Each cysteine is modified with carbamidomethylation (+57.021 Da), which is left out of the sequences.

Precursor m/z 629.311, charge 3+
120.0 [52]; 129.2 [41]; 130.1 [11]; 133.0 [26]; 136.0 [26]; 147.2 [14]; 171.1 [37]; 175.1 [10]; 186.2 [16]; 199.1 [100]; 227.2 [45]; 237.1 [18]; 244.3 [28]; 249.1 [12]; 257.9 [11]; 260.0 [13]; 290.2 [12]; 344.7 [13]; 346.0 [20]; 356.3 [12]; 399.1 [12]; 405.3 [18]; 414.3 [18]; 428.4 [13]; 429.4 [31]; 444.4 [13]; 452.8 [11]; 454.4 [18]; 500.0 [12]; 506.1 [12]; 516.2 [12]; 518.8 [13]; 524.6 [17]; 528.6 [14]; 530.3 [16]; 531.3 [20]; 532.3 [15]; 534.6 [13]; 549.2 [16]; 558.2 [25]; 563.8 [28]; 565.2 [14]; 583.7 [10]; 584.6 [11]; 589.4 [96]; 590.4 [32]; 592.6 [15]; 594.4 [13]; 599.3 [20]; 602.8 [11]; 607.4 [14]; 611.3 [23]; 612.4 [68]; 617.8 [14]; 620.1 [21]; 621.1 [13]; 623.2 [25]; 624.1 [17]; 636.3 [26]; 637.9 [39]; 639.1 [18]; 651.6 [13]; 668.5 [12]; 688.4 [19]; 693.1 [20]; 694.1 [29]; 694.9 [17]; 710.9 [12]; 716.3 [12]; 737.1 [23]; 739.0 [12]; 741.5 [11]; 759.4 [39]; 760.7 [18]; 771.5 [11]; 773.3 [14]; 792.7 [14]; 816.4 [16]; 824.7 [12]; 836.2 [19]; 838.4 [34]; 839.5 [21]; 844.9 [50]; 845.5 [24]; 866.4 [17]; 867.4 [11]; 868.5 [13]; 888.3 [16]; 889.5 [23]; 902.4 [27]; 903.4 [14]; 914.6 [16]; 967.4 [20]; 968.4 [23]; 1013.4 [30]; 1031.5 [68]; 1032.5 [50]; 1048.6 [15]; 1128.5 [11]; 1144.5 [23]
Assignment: [+27.9949]-AVGDKLPECEAVCGKPK
ID confidence: 70%
Also possible: none close
Neutral mass: 1884.911 Da
Assigned peaks:
m/z 147.2: y1
m/z 171.1: a2
m/z 199.1: b2
m/z 227.2: y2-NH3
m/z 244.3: y2
m/z 429.4: y4
m/z 500.0: b9++
m/z 589.4: y5
m/z 590.4: y5 isotope
m/z 594.4: b6-H2O
m/z 612.4: b6
m/z 637.9: y11++
m/z 688.4: y6
m/z 741.5: y7-H2O
m/z 759.4: y7
m/z 838.4: b8
m/z 839.5: b8 isotope
m/z 844.9: y15++
m/z 1048.6: y9

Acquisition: The sample comes from Homo sapiens. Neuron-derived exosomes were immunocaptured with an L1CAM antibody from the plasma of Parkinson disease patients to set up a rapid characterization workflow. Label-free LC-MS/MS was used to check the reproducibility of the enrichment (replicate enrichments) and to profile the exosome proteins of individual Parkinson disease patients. Recorded for this sample: material: neuron-derived exosomes from blood plasma; clinical group: Parkinson disease; extract: L1CAM immunocapture, S-trap tryptic digest. The peptides come from proteins digested with trypsin. Instrument and fragmentation method: Orbitrap Fusion, HCD. The fragment scans are low resolution (about ±0.5 m/z).